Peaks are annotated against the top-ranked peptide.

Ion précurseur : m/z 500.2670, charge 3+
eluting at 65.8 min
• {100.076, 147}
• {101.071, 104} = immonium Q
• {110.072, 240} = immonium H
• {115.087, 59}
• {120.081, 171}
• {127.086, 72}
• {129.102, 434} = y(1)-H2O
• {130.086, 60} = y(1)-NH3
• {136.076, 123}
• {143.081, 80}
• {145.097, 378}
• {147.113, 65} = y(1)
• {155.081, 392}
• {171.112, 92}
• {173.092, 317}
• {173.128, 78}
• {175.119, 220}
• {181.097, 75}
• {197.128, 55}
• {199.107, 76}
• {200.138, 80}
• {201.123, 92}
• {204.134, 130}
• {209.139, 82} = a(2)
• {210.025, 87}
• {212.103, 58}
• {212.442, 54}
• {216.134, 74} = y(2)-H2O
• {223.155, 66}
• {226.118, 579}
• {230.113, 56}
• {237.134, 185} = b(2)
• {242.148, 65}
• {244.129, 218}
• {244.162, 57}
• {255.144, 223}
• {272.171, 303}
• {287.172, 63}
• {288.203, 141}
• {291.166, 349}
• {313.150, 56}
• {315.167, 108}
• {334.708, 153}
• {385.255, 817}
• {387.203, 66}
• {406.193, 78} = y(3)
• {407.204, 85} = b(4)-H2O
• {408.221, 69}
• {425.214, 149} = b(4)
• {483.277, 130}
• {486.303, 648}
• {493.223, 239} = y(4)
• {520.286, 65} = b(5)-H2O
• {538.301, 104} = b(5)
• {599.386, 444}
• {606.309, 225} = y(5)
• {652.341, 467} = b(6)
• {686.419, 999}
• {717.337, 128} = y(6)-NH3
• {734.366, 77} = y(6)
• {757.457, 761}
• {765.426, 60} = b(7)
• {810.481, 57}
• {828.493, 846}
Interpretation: HVSTLNIQLSD(cam)SK
Posterior probability: 60%
Alternative assignments: none

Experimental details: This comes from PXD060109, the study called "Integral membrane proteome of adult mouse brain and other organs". Species sampled: Mus musculus. Recorded for this sample: genotype: wild type; material: bladder; extract: integral membrane fraction (carbonate-extracted); time: adult. Protease used: trypsin.